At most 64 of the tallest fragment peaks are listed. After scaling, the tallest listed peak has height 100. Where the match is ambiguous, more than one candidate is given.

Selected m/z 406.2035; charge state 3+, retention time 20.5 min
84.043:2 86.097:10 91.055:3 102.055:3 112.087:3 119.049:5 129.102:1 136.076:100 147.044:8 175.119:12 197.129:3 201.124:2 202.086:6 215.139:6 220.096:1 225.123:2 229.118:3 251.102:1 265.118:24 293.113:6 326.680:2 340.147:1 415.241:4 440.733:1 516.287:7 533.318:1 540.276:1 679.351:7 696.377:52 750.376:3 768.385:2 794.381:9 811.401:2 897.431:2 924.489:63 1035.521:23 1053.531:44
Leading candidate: YELDYTTRR [0.99]
Mods: none
Chemical formula: C53H81N15O18
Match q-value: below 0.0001
Observed mass: 1215.589 Da
Peak labels:
84.043  imm. E-H2O
86.097  imm. L/I
102.055  imm. E
112.087  imm. R-NH3
136.076  imm. Y
175.119  y1
201.124  internal LD-CO
229.118  internal LD
265.118  a2
293.113  b2
415.241  y3-NH3
516.287  y4-NH3
533.318  y4
679.351  y5-NH3
696.377  y5
794.381  y6-NH3
811.401  y6
924.489  y7
1035.521  y8-H2O
1053.531  y8

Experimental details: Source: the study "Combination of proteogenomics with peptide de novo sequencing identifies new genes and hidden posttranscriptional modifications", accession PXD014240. The sample comes from Sordaria macrospora. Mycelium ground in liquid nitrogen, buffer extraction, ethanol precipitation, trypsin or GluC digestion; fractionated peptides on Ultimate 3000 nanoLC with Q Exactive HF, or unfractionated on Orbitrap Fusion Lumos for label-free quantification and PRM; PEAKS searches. Peptides were produced with trypsin as the protease.